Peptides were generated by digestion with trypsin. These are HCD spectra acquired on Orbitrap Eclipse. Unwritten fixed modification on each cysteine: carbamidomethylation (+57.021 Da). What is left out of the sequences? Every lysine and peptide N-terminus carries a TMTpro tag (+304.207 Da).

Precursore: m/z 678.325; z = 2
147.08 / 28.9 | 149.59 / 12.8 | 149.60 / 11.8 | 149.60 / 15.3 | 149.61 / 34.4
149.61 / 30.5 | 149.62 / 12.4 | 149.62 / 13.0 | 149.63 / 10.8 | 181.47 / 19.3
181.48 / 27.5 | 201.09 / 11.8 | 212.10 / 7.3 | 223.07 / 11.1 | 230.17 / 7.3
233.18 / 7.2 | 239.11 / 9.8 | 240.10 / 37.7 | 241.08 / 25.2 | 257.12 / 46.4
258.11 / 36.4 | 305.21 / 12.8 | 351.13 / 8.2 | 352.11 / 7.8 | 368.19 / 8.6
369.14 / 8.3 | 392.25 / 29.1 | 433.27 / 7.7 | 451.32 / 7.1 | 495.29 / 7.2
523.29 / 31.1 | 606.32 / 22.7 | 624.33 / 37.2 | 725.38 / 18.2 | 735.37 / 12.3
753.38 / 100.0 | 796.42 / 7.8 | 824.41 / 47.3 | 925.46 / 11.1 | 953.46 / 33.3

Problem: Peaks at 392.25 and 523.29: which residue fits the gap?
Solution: Observed 131.04, residue mass 131.04, matched to methionine (M).

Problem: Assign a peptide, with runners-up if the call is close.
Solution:
#1 SMTEAEQQQ: secure

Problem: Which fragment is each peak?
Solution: 147.08 y1; 201.09 int. EA; 257.12 y2-18; 258.11 y2-17; 305.21 tag ion; 392.25 b1; 495.29 a2; 523.29 b2; 606.32 b3-18; 624.33 b3; 725.38 a4; 735.37 b4-18; 753.38 b4; 796.42 a5; 824.41 b5; 925.46 a6; 953.46 b6

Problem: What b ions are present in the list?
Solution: b1, b2, b3, b4, b5 and b6.

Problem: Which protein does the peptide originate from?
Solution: Creatine kinase B-type (CKB, P12277, Homo sapiens), residues 178 to 186 (not unique: other genes encoding it, 1).

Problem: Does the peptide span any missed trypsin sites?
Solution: There are none.